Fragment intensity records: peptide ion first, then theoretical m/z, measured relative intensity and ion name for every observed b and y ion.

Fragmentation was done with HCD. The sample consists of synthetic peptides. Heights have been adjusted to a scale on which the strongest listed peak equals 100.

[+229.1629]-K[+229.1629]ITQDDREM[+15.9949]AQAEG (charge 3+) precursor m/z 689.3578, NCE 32
205.0819 10 y2
276.1190 15 y3
294.2177 25 b1++
350.7597 27 b2++
401.2836 25 b3++
404.1776 5 y4
465.3128 17 b4++
522.8263 100 b5++
580.3398 63 b6++
587.4281 3 b1
722.9116 8 b8++
796.4293 8 b9++
831.9479 8 b10++
895.9772 37 b11++
907.3938 10 y8
931.4957 20 b12++
1022.4208 15 y9

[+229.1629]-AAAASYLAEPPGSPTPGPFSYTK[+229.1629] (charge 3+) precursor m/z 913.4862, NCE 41
301.2073 40 b1
372.2444 31 b2
376.2757 89 y1
443.2816 45 b3
477.3234 41 y2
514.3187 58 b4
563.3107 20 y8++
601.3507 88 b5
640.3867 34 y3
727.4188 43 y4
764.4140 100 b6
831.4404 11 y14++
874.4872 9 y5
877.4981 64 b7
948.5352 34 b8
971.5400 17 y6
1028.5614 16 y7
1077.5778 15 b9
1125.6141 49 y8
1323.7146 10 y10

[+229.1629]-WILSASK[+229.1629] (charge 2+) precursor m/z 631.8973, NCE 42
376.2757 23 y1
416.2495 100 b1
463.3078 30 y2
529.3336 48 b2
534.3448 21 y3
621.3769 42 y4
642.4177 25 b3
729.4497 16 b4
734.4610 33 y5
800.4868 6 b5
847.5450 19 y6
887.5188 3 b6

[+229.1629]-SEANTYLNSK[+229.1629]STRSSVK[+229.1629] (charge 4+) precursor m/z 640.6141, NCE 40
317.2022 20 b1
376.2757 92 y1
403.2583 6 y5++
446.2448 44 b2
453.7821 6 y6++
475.3441 22 y2
479.9645 9 y9+++
517.2819 59 b3
517.9788 15 y10+++
555.6735 9 y11+++
562.3762 26 y3
610.0280 16 y12+++
631.3249 100 b4
637.6827 12 b13+++
643.7105 22 y13+++
649.4082 43 y4
675.9271 10 y8++
705.4039 34 y15+++
719.4431 27 y9++
732.3726 99 b5
748.4180 14 y16+++
776.4646 56 y10++
833.0066 45 y11++
895.4359 33 b6
906.5570 12 y6
914.5383 16 y12++
965.0621 8 y13++
1008.5200 14 b7
1022.0836 15 y14++

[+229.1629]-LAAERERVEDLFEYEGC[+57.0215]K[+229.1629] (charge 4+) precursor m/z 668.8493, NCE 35
268.6568 9 y2++
343.2543 24 b1
376.2757 93 y1
414.2914 4 b2
428.5805 11 b9+++
450.2610 4 b6++
466.9228 78 b10+++
485.3285 5 b3
504.6175 15 b11+++
536.3064 24 y2
553.6403 23 b12+++
593.3278 100 y3
596.6545 82 b13+++
642.3671 10 b9++
651.0089 19 b14+++
694.0231 25 b15+++
699.8806 47 b10++
713.0303 6 b16+++
722.3704 49 y4
756.4226 10 b11++
829.9568 16 b12++
894.4781 41 b13++
976.0098 7 b14++
1014.4764 9 y6
1040.5310 8 b15++
1274.6288 7 y8

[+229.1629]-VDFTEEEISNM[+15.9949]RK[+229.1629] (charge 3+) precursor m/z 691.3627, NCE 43
266.6920 19 y2++
329.2386 39 b1
376.2757 57 y1
444.2656 100 b2
532.3768 4 y2
591.3340 25 b3
692.3817 24 b4
821.4243 34 b5
950.4669 26 b6
1079.5094 25 b7
1192.5935 4 b8
1279.6255 2 b9
1696.8049 2 b12

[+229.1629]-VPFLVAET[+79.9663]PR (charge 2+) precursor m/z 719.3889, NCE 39
175.1190 23 y1
272.1717 100 y2
329.2386 77 b1
426.2914 2 b2
573.3598 9 b3
686.4438 15 b4
785.5123 12 b5
856.5494 5 b6
985.5920 4 b7

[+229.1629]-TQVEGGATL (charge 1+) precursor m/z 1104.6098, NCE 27
233.1496 1 y2
331.2179 18 b1
459.2765 47 b2
547.2722 2 y6
558.3448 69 b3
646.3406 2 y7
687.3875 100 b4
744.4089 30 b5
774.3992 6 y8
801.4304 37 b6
872.4675 87 b7
973.5152 60 b8

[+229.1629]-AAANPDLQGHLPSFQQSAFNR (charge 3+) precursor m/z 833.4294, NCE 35
175.1190 14 y1
289.1619 2 y2
301.2073 12 b1
372.2444 7 b2
436.2303 6 y3
443.2816 16 b3
507.2674 2 y4
557.3245 51 b4
594.2994 4 y5
602.8173 8 b10++
659.3593 4 b11++
722.3580 3 y6
769.4042 53 b6
824.9359 3 b14++
850.4166 4 y7
882.4882 19 b7
997.4850 5 y8
1010.5468 18 b8
1067.5682 35 b9
1084.5171 5 y9
1181.5698 100 y10
1204.6272 3 b10
1294.6538 15 y11
1431.7128 3 y12
1488.7343 5 y13

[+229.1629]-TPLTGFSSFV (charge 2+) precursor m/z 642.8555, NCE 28
118.0863 3 y1
265.1547 55 y2
331.2179 12 b1
352.1867 6 y3
439.2187 3 y4
541.3547 24 b3
642.4024 47 b4
643.3086 11 y6
699.4238 100 b5
846.4922 41 b6
933.5243 26 b7
954.4931 3 y9
1020.5563 64 b8
1167.6248 6 b9

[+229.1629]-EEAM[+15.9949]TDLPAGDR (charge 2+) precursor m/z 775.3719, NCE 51
175.1190 100 y1
290.1459 5 y2
347.1674 7 y3
359.2128 69 b1
418.2045 5 y4
488.2554 61 b2
515.2573 28 y5
559.2925 35 b3
628.3413 74 y6
706.3279 2 b4
743.3682 28 y7
844.4159 3 y8
922.4025 1 b6

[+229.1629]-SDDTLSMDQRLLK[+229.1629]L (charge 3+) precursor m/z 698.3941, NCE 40
132.1019 3 y1
317.2022 7 b1
358.2676 2 y4++
432.2292 21 b2
436.3181 3 y5++
489.3598 30 y2
500.3474 100 y6++
547.2561 49 b3
602.4438 21 y3
648.3038 24 b4
666.8972 3 y9++
689.8271 5 b10++
715.5280 16 y4
723.4392 2 y10++
761.3879 15 b5
773.9631 8 y11++
831.4765 4 y12++
848.4199 13 b6
888.9900 2 y13++
979.4604 4 b7
999.6876 3 y6
1094.4873 24 b8
1332.7871 2 y9

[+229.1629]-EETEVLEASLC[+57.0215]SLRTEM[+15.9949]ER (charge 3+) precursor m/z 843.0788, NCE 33
175.1190 67 y1
304.1616 10 y2
359.2128 26 b1
451.1969 3 y3
488.2554 22 b2
589.3031 14 b3
599.2712 3 y9++
681.2872 2 y5
718.3456 89 b4
734.8478 6 y12++
817.4141 100 b5
855.9111 3 y14++
905.4453 1 y15++
923.9745 7 b14++
930.4982 42 b6
974.4984 3 b15++
1020.4904 6 y17++
1039.0197 12 b16++
1059.5408 31 b7
1085.0117 2 y18++
1112.5374 6 b17++
1130.5779 13 b8
1177.0587 3 b18++
1217.6099 9 b9
1490.7246 2 b11
1690.8407 2 b13

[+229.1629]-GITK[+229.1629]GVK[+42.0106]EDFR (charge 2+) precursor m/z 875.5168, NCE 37
175.1190 26 y1
287.1917 11 b1
322.1874 100 y2
400.2757 8 b2
437.2143 5 y3
501.3234 5 b3
507.8392 4 b6++
592.8920 4 b7++
657.4133 3 b8++
714.9268 9 b9++
788.4610 3 b10++
892.4523 3 y7
915.6028 5 b5
1014.6712 5 b6
1428.8462 7 b9
1575.9147 4 b10